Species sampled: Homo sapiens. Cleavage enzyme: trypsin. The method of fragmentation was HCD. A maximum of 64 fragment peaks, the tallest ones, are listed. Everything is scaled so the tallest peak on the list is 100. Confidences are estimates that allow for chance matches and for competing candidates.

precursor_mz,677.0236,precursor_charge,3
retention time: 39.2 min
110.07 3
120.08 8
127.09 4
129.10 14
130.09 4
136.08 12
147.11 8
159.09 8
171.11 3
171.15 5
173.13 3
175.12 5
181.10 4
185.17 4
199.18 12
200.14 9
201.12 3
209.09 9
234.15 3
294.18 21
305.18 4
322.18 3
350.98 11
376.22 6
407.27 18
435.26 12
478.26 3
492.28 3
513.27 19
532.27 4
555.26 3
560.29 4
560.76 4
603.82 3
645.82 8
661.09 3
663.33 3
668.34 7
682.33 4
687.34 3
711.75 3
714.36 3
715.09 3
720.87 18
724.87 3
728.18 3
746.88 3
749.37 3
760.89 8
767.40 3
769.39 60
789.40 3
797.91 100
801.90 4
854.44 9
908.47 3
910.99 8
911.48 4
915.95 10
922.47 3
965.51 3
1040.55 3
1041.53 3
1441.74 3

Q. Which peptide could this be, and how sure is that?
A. (-17.03)-QPLLGPPESMREHVVAASK
Conf.: 0.99

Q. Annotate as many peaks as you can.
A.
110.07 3 H immonium
120.08 8 n/a
127.09 4 n/a
129.10 14 y1-H2O+
130.09 4 y1-NH3+
136.08 12 n/a
147.11 8 y1+
159.09 8 n/a
171.11 3 LG internal
171.15 5 n/a
173.13 3 n/a
175.12 5 n/a
181.10 4 a2+
185.17 4 n/a
199.18 12 n/a
200.14 9 n/a
201.12 3 n/a
209.09 9 b2+
234.15 3 y2+
294.18 21 a3+
305.18 4 y3+
322.18 3 b3+
350.98 11 n/a
376.22 6 y4+
407.27 18 a4+
435.26 12 b4+
478.26 3 n/a
492.28 3 b5+
513.27 19 n/a
532.27 4 n/a
555.26 3 n/a
560.29 4 n/a
560.76 4 n/a
603.82 3 n/a
645.82 8 n/a
661.09 3 n/a
663.33 3 n/a
668.34 7 n/a
682.33 4 n/a
687.34 3 n/a
711.75 3 n/a
714.36 3 n/a
715.09 3 n/a
720.87 18 y13++
724.87 3 n/a
728.18 3 n/a
746.88 3 n/a
749.37 3 n/a
760.89 8 n/a
767.40 3 n/a
769.39 60 y14++
789.40 3 y15-NH3++
797.91 100 y15++
801.90 4 n/a
854.44 9 y16++
908.47 3 n/a
910.99 8 y17++
911.48 4 n/a
915.95 10 n/a
922.47 3 n/a
965.51 3 n/a
1040.55 3 n/a
1041.53 3 n/a
1441.74 3 n/a

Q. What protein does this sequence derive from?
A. Eukaryotic translation initiation factor 3 subunit C-like protein (EIF3CL, B5ME19), residues 725 to 743; it is shared, with other genes numbering 1.

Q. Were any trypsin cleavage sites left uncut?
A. 1 left uncut: after R11.

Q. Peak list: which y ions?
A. y1, y2, y3, y4, y13, y14, y15, y16 and y17.

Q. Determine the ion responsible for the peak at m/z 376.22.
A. Peak at m/z 376.22, assigned y4+: the last 4 residues (AASK), charge 1+.